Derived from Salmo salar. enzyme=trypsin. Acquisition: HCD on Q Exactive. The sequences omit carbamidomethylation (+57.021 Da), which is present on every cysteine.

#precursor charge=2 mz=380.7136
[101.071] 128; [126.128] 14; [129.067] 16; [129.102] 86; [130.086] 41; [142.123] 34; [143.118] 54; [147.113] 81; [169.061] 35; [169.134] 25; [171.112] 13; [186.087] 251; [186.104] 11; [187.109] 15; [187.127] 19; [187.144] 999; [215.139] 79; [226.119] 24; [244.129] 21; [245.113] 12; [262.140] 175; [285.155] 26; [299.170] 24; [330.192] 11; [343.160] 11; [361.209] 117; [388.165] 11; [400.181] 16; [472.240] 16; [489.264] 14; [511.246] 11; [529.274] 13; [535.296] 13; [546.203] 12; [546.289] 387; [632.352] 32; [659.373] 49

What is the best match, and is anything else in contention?
  TLGQVDK (99%)

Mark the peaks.
101.071  immonium Q
129.102  y1-18
130.086  y1-17
143.118  LG-28 internal
147.113  y1
171.112  LG internal
186.087  GQ internal
187.144  a2
215.139  b2
244.129  y2-18
245.113  y2-17
262.140  y2
285.155  GQV internal
299.170  LGQ internal
330.192  y6(2+)
343.160  QVD internal
361.209  y3
400.181  GQVD internal
472.240  y4-17
489.264  y4
546.289  y5
659.373  y6

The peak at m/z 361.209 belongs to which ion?
The ion at m/z 361.209 is y3, corresponding to the last 3 residues (VDK), charge 1+.

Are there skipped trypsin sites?
No missed sites.

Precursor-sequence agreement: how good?
The calculated value is m/z 380.7136, and the resulting error is 0.0 ppm.

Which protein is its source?
Complement C5 isoform X1 (c5, A0A1S3PRG9), residues 1101 to 1107.